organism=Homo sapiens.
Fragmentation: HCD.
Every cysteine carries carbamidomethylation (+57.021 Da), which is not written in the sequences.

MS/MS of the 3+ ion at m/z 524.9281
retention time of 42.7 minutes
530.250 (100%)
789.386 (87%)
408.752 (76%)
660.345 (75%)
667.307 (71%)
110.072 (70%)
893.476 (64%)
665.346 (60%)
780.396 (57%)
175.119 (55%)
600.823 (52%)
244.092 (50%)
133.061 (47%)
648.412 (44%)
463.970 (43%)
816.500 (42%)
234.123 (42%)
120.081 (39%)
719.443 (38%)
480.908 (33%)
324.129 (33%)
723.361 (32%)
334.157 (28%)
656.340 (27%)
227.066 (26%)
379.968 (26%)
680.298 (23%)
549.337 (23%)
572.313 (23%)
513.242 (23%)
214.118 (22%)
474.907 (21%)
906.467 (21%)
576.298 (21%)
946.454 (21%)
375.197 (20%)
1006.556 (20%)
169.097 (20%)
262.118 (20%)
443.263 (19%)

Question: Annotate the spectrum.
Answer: 530.250 (y4) | 667.307 (y5) | 110.072 (imm(H)) | 893.476 (y7) | 665.346 (y11 2+) | 780.396 (y6) | 175.119 (y1) | 600.823 (y10 2+) | 244.092 (b2) | 324.129 (int EGH) | 334.157 (y5 2+) | 656.340 (y11-H2O 2+) | 227.066 (b2-NH3) | 680.298 (b6) | 572.313 (y9 2+) | 906.467 (b8) | 1006.556 (y8)

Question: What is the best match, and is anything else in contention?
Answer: DQEGHIILHSMHR
Confidence: near certain

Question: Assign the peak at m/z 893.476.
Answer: m/z 893.476 is assigned as y7, that is, the last 7 residues (ILHSMHR), charge 1+.